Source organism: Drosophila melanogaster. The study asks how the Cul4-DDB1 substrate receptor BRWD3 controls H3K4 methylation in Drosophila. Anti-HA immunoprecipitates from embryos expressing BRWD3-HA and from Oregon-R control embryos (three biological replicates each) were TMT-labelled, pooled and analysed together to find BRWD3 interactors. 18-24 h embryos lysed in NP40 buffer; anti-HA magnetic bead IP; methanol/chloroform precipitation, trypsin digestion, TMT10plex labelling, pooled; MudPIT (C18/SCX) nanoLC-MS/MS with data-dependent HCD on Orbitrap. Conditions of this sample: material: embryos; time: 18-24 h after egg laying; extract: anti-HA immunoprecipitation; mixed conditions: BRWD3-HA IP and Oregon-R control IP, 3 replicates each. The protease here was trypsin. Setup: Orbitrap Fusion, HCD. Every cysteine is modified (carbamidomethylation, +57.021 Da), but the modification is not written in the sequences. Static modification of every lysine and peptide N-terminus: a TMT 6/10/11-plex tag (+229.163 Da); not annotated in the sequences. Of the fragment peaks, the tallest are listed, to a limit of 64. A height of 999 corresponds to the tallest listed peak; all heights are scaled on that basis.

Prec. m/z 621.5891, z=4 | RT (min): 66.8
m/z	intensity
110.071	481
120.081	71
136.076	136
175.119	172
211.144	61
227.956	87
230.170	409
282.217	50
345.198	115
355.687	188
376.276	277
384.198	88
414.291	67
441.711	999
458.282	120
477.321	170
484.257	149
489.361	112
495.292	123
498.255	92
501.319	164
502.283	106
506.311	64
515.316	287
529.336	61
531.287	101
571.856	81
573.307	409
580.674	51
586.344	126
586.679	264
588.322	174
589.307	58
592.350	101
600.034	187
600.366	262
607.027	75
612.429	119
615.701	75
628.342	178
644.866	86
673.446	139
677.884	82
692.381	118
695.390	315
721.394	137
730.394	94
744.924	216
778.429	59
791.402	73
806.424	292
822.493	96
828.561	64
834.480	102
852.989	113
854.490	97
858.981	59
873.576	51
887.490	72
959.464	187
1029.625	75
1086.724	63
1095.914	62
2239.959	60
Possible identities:
1) DVEHGDIVTIGECRPLSK - very high, 98%
Modified residues: only the fixed ones
Formula: C101[13C]8H181N27[15N]2O34S
Calculated monoisotopic mass: 2482.3256 Da
Intensity explained: 45%
Neutral mass: 2482.327 Da
Ions assigned: y_1 at 376.276; y_4 at 673.446; y_6++ at 495.292; y_8++ at 588.322; y_9++ at 644.866; y_10++ at 695.390; y_11++ at 744.924; y_13++ at 858.981; y_14++ at 887.490; b_1 at 345.198; b_3 at 573.307; b_4++ at 355.687; b_5++ at 384.198; b_6++ at 441.711; b_7++ at 498.255; b_9-H2O++ at 589.307; internal PL at 211.144; imm(H) at 110.071; cleaved tag at 230.170